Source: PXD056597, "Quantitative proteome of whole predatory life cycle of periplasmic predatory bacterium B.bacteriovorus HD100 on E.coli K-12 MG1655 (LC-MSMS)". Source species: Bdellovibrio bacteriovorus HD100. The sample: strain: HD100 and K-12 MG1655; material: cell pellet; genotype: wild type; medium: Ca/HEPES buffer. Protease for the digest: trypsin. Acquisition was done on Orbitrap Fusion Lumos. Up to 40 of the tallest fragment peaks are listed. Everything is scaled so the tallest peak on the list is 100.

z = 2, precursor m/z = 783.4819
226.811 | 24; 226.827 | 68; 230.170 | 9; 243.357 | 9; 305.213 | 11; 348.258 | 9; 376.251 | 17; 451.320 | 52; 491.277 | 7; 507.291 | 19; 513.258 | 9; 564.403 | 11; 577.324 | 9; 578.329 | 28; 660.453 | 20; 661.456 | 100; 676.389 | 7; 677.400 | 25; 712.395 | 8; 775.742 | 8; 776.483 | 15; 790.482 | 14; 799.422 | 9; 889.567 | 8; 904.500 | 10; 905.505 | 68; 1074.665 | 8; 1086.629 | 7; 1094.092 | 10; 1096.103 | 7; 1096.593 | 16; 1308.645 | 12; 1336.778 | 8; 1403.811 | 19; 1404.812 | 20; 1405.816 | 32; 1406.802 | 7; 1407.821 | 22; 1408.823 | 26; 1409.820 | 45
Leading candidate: (tmtpro)-AMAVLDPIK(tmtpro) (confidence 99%)
Modifications: a TMTpro tag on the N-terminus and a TMTpro tag on K9; Formula: C59[13C]14H126N12[15N]4O18S; Theoretical neutral mass: 1564.9508 Da; Mass error: -1.0 ppm; Matched intensity: 47%; Bond coverage: 8 of 8; Organism: Bdellovibrio bacteriovorus; Precursor neutral mass: 1564.949 Da
Peaks accounted for:
226.811 | 24 "?"; 226.827 | 68 "?"; 230.170 | 9 "?"; 243.357 | 9 "?"; 305.213 | 11 "tag ion"; 348.258 | 9 "a1"; 376.251 | 17 "b1"; 451.320 | 52 "y1"; 491.277 | 7 "?"; 507.291 | 19 "b2"; 513.258 | 9 "?"; 564.403 | 11 "y2"; 577.324 | 9 "?"; 578.329 | 28 "b3"; 660.453 | 20 "?"; 661.456 | 100 "y3"; 676.389 | 7 "?"; 677.400 | 25 "b4"; 712.395 | 8 "?"; 775.742 | 8 "?"; 776.483 | 15 "y4"; 790.482 | 14 "b5"; 799.422 | 9 "?"; 889.567 | 8 "y5"; 904.500 | 10 "?"; 905.505 | 68 "b6"; 1074.665 | 8 "?"; 1086.629 | 7 "?"; 1094.092 | 10 "?"; 1096.103 | 7 "?"; 1096.593 | 16 "?"; 1308.645 | 12 "?"; 1336.778 | 8 "?"; 1403.811 | 19 "?"; 1404.812 | 20 "?"; 1405.816 | 32 "?"; 1406.802 | 7 "?"; 1407.821 | 22 "?"; 1408.823 | 26 "?"; 1409.820 | 45 "?"